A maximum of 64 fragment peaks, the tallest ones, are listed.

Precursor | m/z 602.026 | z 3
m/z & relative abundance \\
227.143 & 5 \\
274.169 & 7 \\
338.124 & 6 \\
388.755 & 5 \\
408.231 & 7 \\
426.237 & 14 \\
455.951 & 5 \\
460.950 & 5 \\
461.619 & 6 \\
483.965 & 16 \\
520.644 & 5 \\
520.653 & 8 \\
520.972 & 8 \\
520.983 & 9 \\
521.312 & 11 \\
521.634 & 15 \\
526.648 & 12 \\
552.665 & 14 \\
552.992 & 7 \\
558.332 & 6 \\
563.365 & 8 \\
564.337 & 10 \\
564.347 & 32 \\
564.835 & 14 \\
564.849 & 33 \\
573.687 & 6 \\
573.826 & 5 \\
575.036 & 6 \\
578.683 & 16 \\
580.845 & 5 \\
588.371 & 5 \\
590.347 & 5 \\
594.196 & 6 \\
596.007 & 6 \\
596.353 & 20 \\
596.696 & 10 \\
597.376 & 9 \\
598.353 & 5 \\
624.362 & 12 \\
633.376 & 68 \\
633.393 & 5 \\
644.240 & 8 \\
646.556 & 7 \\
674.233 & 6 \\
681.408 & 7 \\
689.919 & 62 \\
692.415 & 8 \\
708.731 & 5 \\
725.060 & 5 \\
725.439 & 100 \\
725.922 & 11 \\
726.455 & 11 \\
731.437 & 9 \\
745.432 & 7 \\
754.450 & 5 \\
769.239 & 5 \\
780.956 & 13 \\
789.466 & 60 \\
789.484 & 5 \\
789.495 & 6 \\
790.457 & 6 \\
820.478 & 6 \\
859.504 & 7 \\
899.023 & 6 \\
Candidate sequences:
1. (+42.01)-ALQALHSSGVGLRRILA (0.90)
Chemical formula: C79H138N26O22
Calculated mass: 1803.0479 Da
Protein: Phosphatidate cytidylyltransferase, mitochondrial (Tamm41, Q3TUH1)
Species: Mus musculus
Order not shown by the fragments: S7-A17
Fragment ions: b2 227.143, b4-H2O 408.231, b4 426.237, y14+++ 483.965, b5-H2O 521.312, y15+++ 526.648, y16+++ 564.347, y11++ 564.849, precursor-NH3+++ 596.353, y12++ 633.376, y13-NH3++ 681.408, y13++ 689.919, y14++ 725.439, y15-NH3++ 780.956, y15++ 789.466

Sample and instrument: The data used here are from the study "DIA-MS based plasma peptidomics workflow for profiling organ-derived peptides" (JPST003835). Sample organism: Mus musculus. Recorded for this sample: material: liver; extract: endogenous peptide extract. Protease: none. MS instrument: timsTOF HT.